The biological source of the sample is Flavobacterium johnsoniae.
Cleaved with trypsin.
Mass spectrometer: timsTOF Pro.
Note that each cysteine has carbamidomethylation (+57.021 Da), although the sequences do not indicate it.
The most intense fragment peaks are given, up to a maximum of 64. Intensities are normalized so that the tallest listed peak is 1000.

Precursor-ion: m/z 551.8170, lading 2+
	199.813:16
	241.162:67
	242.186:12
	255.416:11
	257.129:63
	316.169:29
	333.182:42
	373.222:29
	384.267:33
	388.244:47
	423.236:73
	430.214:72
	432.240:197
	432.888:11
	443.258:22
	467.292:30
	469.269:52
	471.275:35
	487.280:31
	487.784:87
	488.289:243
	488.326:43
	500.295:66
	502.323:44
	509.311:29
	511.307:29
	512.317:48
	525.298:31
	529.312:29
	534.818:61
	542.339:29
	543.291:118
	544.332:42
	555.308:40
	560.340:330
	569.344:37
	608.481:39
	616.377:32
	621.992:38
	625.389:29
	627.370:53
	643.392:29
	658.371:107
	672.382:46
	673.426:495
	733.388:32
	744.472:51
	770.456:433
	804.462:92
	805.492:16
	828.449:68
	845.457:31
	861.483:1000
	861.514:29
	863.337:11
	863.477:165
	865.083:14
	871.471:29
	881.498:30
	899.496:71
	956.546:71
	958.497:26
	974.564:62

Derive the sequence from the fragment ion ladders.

Precursor record: m/z 551.8170 | charge 2+ | neutral mass 1101.619 Da.

Series: y; read from: C-terminus; start: water plus a proton (19.018):
y? 333.182: +314.164 = a gap, perhaps K + W
y? 432.240: +99.058 = V
y? 560.340: +128.100 = K
y? 673.426: +113.086 = L/I
y? 804.462: +131.036 = M
y? 861.483: +57.021 = G
y? 974.564: +113.081 = L/I
From the final y ion to the whole peptide (MH+): 128.06 = a gap, perhaps Q, or A + G

Stepping through the b ions from the N-terminus, beginning from a proton (1.007):
b? 430.214: +429.207 = a stretch that the mass alone does not identify
b? 543.291: +113.077 = L/I
b? 770.456: +227.165 = a gap, perhaps K + V
b? 899.496: +129.040 = E
Interval from the last b ion to the full peptide (MH+ less H2O): 185.12 = a gap, perhaps G + K

These singly charged ions give only part of the sequence: <128.06>LGMLKVE<185.12>. Mass does not tell L from I, so L stands for either.

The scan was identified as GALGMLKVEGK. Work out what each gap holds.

128.06 Da is GA, whose residues add up to 128.059.
185.12 Da is GK, whose residues add up to 185.116.
Peptide mass: 1101.622 Da (calculated).

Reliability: secure
Ions assigned:
y(8): 861.48
y(6): 673.43
b(8): 770.46
y(5): 560.34
y(4): 432.24
b(6): 543.29
y(7): 804.46
y(9)^2+: 487.78
b(5): 430.21
b(9): 899.50
y(9)-H2O: 956.55
y(9): 974.56
y(3): 333.18
b(9)-H2O: 881.50
int(MLK): 373.22
y(5)-H2O: 542.34
int(LK): 242.19